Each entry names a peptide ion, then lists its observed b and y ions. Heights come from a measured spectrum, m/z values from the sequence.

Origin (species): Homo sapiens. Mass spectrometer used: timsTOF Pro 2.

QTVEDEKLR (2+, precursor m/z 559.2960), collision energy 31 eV
<pre>
	(288.203 66) = y2
	(416.298 74) = y3
	(458.225 45) = b4
	(545.341 52) = y4
	(660.367 95) = y5
	(789.410 100) = y6
	(888.479 36) = y7
	(989.526 79) = y8
</pre>

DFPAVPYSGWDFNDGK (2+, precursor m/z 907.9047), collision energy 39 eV
<pre>
	(360.155 98) = b3
	(431.193 81) = b4
	(530.261 100) = b5
	(580.273 55) = y5
	(695.299 91) = y6
	(1025.432 83) = y9
	(1120.510 15) = b10
	(1285.548 73) = y11
</pre>

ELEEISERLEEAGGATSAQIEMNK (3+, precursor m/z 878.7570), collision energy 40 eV
<pre>
	(261.156 39) = y2
	(372.177 20) = b3
	(392.196 28) = y3
	(493.743 36) = b8++
	(501.219 50) = b4
	(511.253 37) = y9++
	(521.239 89) = y4
	(550.285 14) = b9++
	(603.793 36) = y12++
	(614.303 14) = b5
	(614.806 47) = b10++
	(634.323 44) = y5
	(639.311 42) = y13++
	(679.328 100) = b11++
	(701.335 11) = b6
	(714.846 34) = b12++
	(743.357 46) = b13++
	(762.381 40) = y6
	(771.868 75) = b14++
	(807.386 28) = b15++
	(830.378 25) = b7
	(833.419 75) = y7
	(857.910 29) = b16++
	(901.426 41) = b17++
	(902.947 36) = y17++
	(920.451 67) = y8
	(936.945 34) = b18++
	(967.468 36) = y18++
	(986.479 38) = b8
	(1000.974 31) = b19++
	(1010.984 36) = y19++
	(1021.498 90) = y9
	(1057.516 23) = b20++
	(1067.526 29) = y20++
	(1092.535 23) = y10
	(1099.563 9) = b9
	(1122.037 27) = b21++
	(1132.047 51) = y21++
	(1149.557 34) = y11
	(1187.558 5) = b22++
	(1196.568 50) = y22++
	(1206.578 37) = y12
	(1228.606 23) = b10
	(1244.579 23) = b23++
	(1277.615 54) = y13
	(1357.648 22) = b11
	(1406.658 29) = y14
	(1428.685 14) = b12
	(1485.707 14) = b13
	(1542.728 5) = b14
	(1613.765 30) = b15
</pre>

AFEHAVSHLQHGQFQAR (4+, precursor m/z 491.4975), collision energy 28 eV
<pre>
	(246.156 16) = y2
	(374.215 10) = y3
	(422.215 17) = y7++
	(485.214 35) = b4
	(496.751 25) = b9++
	(521.283 100) = y4
	(542.786 33) = y9++
	(556.251 17) = b5
	(560.780 24) = b10++
	(611.315 40) = y10++
	(629.310 17) = b11++
	(649.342 22) = y5
	(654.831 21) = y11++
	(655.320 12) = b6
	(657.821 7) = b12++
	(704.366 19) = y12++
	(706.363 84) = y6
	(739.884 29) = y13++
	(742.352 17) = b7
	(795.384 14) = b14++
	(808.414 27) = y14++
	(843.422 53) = y7
	(879.411 13) = b8
	(971.481 4) = y8
	(992.495 11) = b9
	(1084.565 15) = y9
	(1120.553 22) = b10
	(1221.624 11) = y10
</pre>

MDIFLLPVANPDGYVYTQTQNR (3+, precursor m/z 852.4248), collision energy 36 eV
<pre>
	(360.159 51) = b3
	(417.220 25) = y3
	(455.723 18) = y7++
	(505.257 33) = y8++
	(507.227 44) = b4
	(518.268 39) = y4
	(620.311 38) = b5
	(646.327 37) = y5
	(721.339 26) = y12++
	(733.395 48) = b6
	(747.374 30) = y6
	(778.360 34) = y13++
	(813.879 26) = y14++
	(910.438 100) = y7
	(911.940 55) = y16++
	(929.516 20) = b8
	(968.482 37) = y17++
	(1009.506 44) = y8
	(1114.597 35) = b10
	(1155.100 14) = y20++
	(1229.591 25) = y10
	(1441.671 16) = y12
	(1555.714 5) = y13
	(1645.829 13) = b15
</pre>

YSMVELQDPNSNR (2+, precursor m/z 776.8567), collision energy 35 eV
<pre>
	(382.143 58) = b3
	(481.212 92) = b4
	(587.290 72) = y5
	(610.254 93) = b5
	(702.317 90) = y6
	(723.338 100) = b6
	(830.375 76) = y7
	(851.397 37) = b7
	(943.459 82) = y8
	(966.424 31) = b8
	(1072.502 47) = y9
	(1171.570 25) = y10
</pre>

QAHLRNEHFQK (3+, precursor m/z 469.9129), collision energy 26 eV
<pre>
	(275.171 97) = y2
	(422.240 100) = y3
	(479.746 85) = y7++
	(559.299 85) = y4
	(567.284 95) = b9++
	(604.818 95) = y9++
	(631.313 24) = b10++
	(640.336 91) = y10++
	(802.384 38) = y6
	(849.433 76) = b7
	(958.485 12) = y7
	(986.492 35) = b8
	(1071.569 31) = y8
</pre>

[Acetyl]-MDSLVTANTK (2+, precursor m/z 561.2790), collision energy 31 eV
<pre>
	(289.085 38) = b2
	(376.117 22) = b3
	(433.241 13) = y4
	(489.201 11) = b4
	(534.288 62) = y5
	(588.270 22) = b5
	(633.357 57) = y6
	(689.317 19) = b6
	(746.441 100) = y7
	(833.473 51) = y8
	(948.500 47) = y9
</pre>

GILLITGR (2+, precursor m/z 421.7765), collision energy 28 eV
<pre>
	(284.197 52) = b3
	(333.188 100) = y3
	(397.281 36) = b4
	(446.272 72) = y4
	(559.356 90) = y5
	(672.440 56) = y6
</pre>